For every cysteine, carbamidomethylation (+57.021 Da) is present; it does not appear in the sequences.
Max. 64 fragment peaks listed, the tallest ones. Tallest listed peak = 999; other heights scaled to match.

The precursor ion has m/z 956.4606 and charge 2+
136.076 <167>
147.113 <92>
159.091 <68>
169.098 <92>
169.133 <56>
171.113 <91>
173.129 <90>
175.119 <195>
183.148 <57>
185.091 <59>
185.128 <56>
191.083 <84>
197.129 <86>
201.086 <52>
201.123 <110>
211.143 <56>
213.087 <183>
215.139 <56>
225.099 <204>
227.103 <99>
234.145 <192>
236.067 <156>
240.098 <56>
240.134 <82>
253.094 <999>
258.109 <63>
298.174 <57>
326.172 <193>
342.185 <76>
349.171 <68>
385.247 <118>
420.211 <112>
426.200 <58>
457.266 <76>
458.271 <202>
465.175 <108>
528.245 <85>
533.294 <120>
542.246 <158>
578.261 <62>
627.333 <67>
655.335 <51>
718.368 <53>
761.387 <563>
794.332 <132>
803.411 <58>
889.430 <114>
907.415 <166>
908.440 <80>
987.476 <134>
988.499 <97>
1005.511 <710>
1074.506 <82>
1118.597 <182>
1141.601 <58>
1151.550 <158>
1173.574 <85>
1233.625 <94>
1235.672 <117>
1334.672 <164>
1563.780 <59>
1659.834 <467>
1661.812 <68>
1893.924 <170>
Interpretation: DHPDLTDLPFPMLADSK (99%)
PTMs: none
Calculated monoisotopic mass: 1910.9084 Da
Precursor mass error: -0.9 ppm
Bonds covered: 12 of 16
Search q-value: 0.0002
Taxon: Streptomyces rimosus
Assigned peaks: [(147.11, "y1"), (183.15, "internal LP-28"), (185.09, "internal PD-28"), (185.13, "internal LA"), (197.13, "internal LT-18"), (211.14, "internal LP"), (213.09, "internal PD"), (215.14, "internal LT"), (225.10, "a2"), (234.15, "y2"), (253.09, "b2"), (326.17, "internal PDL"), (342.19, "internal PFP"), (349.17, "y3"), (420.21, "y4"), (465.18, "b4"), (533.29, "y5"), (542.25, "internal PDLTD"), (578.26, "b5"), (655.34, "internal PDLTDL"), (761.39, "y7"), (794.33, "b7"), (907.42, "b8"), (1005.51, "y9"), (1118.60, "y10"), (1151.55, "b10"), (1233.63, "y11"), (1334.67, "y12"), (1659.83, "y15")]

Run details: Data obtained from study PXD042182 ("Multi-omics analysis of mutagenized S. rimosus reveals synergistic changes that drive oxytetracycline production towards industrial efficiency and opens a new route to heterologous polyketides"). The sample derives from Streptomyces rimosus subsp. rimosus. Conditions of this sample: material: cells. Peptides were produced with trypsin as the protease. Spectra were acquired on Q Exactive HF. Fragment m/z values are singly charged equivalents where a charge could be assigned, and as recorded otherwise.